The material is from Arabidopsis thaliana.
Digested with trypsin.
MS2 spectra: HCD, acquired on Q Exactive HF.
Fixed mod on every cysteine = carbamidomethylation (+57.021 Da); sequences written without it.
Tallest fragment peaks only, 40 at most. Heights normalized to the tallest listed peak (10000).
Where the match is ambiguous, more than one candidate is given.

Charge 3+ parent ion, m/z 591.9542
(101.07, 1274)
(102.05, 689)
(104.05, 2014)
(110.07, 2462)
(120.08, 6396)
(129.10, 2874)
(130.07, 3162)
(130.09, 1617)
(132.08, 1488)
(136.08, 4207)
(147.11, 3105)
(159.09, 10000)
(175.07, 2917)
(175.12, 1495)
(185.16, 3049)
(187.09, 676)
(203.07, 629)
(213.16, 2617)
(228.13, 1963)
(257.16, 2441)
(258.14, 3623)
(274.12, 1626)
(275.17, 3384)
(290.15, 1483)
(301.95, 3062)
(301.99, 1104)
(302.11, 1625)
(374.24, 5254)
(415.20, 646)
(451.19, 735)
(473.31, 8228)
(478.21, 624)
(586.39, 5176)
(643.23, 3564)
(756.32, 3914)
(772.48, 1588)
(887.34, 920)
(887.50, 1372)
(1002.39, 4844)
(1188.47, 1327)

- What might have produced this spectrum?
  {"DSSSHELMDWLVVQK": 0.99}

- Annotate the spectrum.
  101.07 is imm. Q, 102.05 is imm. E, 104.05 is imm. M, 110.07 is imm. H, 129.10 is y1-H2O, 130.09 is y1-NH3, 147.11 is y1, 159.09 is imm. W, 175.07 is a2, 185.16 is LV-CO internal, 203.07 is b2, 213.16 is LV internal, 228.13 is VQ internal, 257.16 is y2-H2O, 258.14 is y2-NH3, 274.12 is DW-CO internal, 275.17 is y2, 302.11 is DW internal, 374.24 is y3, 415.20 is DWL internal, 473.31 is y4, 586.39 is y5, 643.23 is b6, 756.32 is b7, 772.48 is y6, 887.50 is y7, 1002.39 is b9, 1188.47 is b10